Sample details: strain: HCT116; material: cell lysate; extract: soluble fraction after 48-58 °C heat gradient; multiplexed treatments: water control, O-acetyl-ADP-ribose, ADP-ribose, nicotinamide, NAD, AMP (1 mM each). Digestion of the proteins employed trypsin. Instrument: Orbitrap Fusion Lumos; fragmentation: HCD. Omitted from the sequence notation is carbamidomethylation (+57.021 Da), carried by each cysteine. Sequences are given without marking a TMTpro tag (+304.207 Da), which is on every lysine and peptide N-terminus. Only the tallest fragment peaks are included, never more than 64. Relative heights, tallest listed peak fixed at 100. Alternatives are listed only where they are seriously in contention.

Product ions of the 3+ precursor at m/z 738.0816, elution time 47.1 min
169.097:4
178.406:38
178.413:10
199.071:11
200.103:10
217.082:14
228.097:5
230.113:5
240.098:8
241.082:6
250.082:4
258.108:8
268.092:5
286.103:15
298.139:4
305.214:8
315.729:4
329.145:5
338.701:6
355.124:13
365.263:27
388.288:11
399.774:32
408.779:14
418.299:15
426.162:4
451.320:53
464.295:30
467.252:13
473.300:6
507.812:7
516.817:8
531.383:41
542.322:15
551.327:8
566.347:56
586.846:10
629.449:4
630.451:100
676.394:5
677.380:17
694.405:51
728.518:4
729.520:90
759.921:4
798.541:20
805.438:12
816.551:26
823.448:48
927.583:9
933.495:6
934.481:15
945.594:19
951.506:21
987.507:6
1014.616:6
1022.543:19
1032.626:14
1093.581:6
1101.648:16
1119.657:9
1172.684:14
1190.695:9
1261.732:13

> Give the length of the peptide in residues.
15 amino acid residues.

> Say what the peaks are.
451.320 y1+; 566.347 y2+; 694.405 y3+; 823.448 y4+; 951.506 y5+; 1022.543 y6+; 1093.581 y7+; 418.299 b1+; 531.383 b2+; 630.451 b3+; 729.520 b4+; 816.551 b5+; 945.594 b6+; 1032.626 b7+; 1119.657 b8+; 1190.695 b9+; 1261.732 b10+; 676.394 y3-H2O+; 677.380 y3-NH3+; 338.701 y3-H2O++; 805.438 y4-H2O+; 933.495 y5-H2O+; 934.481 y5-NH3+; 467.252 y5-H2O++; 798.541 b5-H2O+; 927.583 b6-H2O+; 1014.616 b7-H2O+; 1101.648 b8-H2O+; 1172.684 b9-H2O+; 199.071 int. SE-H2O; 200.103 int. AQ; 217.082 int. SE; 230.113 int. SAA; 240.098 int. QE-H2O; 258.108 int. QE; 329.145 int. AQE; 305.214 tag ion

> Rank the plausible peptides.
LLVVSESSAAQEQDK
Match confidence: very strong, 99%
Next best: none

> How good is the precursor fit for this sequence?
Calculated m/z 738.0821 implies an error of -0.6 ppm.